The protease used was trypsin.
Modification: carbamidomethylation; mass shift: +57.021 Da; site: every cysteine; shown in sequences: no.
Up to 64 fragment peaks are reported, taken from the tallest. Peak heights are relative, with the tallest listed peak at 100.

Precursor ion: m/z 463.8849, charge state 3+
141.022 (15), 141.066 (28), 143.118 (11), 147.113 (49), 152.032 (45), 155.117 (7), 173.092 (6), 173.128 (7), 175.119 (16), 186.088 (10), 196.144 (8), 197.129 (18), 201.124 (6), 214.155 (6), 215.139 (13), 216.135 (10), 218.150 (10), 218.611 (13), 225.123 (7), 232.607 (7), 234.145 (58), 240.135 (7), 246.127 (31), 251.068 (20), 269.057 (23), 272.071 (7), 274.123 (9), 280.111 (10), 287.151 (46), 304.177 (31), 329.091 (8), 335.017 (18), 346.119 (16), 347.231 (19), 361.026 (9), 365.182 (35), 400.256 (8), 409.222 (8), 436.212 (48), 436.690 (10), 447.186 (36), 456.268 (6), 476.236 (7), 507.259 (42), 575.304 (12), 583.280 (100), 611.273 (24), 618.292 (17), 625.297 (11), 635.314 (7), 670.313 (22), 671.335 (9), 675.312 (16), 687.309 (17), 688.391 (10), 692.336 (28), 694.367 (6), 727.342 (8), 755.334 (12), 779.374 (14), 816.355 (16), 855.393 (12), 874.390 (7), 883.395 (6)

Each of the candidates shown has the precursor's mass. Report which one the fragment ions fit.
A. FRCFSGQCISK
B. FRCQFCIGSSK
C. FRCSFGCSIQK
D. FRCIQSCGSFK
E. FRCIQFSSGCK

The answer is A. Count of matched b and y ions: 12 for A, 4 for B, 6 for C, 3 for D and 3 for E.

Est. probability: 0.99
What each peak is:
147.113 → y1 +K
234.145 → y2 +S
347.231 → y3 +I
507.259 → y4 +C
635.314 → y5 +Q
692.336 → y6 +G
779.374 → y7 +S
304.177 → b2 +FR
232.607 → b3++ +C
611.273 → b4 +F
755.334 → b6 +SG
883.395 → b7 +Q
216.135 → y2-H2O
618.292 → y5-NH3
675.312 → y6-NH3
287.151 → b2-NH3
447.186 → b3-NH3
436.212 → a3
583.280 → a4
855.393 → a7
173.128 → int IS-CO
186.088 → int GQ
201.124 → int IS
246.127 → int CI-CO
274.123 → int CI
346.119 → int GQC